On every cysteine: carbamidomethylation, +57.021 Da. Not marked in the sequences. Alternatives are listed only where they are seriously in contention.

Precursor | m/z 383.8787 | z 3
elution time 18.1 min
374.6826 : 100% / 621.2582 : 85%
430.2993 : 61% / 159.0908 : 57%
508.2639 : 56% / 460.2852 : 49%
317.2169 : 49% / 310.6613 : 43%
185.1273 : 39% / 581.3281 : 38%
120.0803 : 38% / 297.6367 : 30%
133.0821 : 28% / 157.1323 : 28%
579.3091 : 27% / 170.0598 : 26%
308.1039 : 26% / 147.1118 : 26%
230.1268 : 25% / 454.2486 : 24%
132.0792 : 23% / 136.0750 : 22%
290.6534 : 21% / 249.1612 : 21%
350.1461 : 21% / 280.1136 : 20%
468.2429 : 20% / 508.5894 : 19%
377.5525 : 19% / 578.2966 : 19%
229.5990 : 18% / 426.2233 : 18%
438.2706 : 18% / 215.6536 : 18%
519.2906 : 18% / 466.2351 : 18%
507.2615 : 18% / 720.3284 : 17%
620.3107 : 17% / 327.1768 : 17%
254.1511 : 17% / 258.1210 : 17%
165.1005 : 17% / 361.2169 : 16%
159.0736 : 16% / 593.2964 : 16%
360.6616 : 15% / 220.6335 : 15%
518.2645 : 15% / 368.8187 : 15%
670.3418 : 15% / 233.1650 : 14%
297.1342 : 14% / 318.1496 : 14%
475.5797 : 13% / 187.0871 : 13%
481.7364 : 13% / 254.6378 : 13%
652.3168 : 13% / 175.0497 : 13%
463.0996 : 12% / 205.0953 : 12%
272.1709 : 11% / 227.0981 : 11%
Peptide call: ERGDYVLAVK
Assignment confidence: probable
Modifications: none; Chemical formula: C51H84N14O16; Error: -4.1 ppm; Bonds covered: 5 of 9; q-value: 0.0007; From protein: Filamin-B (FLNB, O75369); Location: 2577-2586; Species: Homo sapiens; Precursor neutral mass: 1148.614 Da; Order taken from the database: E1-D4, A8-V9
Annotated peaks: 136.0750 is immonium Y, 147.1118 is y1, 215.6536 is y4^2, 229.5990 is b4^2, 317.2169 is y3, 430.2993 is y4, 621.2582 is b5, 720.3284 is b6

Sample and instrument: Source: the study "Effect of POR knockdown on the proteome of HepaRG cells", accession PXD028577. Sample origin: Homo sapiens. Sample conditions: strain: HepaRG; material: differentiated HepaRG cells. Cleavage enzyme: trypsin. Acquisition was done on 6550 iFunnel Q-TOF LC/MS.